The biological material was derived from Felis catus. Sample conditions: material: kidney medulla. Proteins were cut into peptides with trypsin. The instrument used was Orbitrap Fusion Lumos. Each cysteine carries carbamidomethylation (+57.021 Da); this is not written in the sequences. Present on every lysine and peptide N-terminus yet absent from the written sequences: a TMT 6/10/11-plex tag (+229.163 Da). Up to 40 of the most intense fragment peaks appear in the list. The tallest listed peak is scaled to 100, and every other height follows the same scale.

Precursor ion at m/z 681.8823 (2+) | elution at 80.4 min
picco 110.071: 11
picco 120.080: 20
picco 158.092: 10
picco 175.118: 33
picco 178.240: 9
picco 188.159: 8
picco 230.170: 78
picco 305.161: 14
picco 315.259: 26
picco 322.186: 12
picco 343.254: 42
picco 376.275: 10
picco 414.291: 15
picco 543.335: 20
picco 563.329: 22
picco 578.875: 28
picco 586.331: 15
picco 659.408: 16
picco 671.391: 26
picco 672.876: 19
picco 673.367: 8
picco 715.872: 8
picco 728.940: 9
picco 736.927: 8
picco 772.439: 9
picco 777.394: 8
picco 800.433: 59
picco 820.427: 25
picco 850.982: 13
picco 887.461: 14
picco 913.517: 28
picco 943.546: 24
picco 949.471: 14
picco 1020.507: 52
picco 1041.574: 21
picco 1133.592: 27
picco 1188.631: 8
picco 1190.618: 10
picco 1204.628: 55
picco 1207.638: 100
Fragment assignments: F immonium (120.080) | y1-NH3 (158.092) | y1 (175.118) | whole tag (230.170) | y2-NH3 (305.161) | a1 (315.259) | y2 (322.186) | b1 (343.254) | b2 (414.291) | b3 (543.335) | y4 (563.329) | b4 (671.391) | parent-H2O^2 (672.876) | parent-NH3^2 (673.367) | a5 (772.439) | b5 (800.433) | y6 (820.427) | b6 (913.517) | y7 (949.471) | y8 (1020.507) | b7 (1041.574)
Proposed sequence: LAEQELQFR
Estimated confidence: 99%
Modifications: only the fixed ones | Molecular formula: C58[13C]4H100N15[15N]O18 | Bond coverage: 8 of 8 | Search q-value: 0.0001 | Neutral mass: 1361.750 Da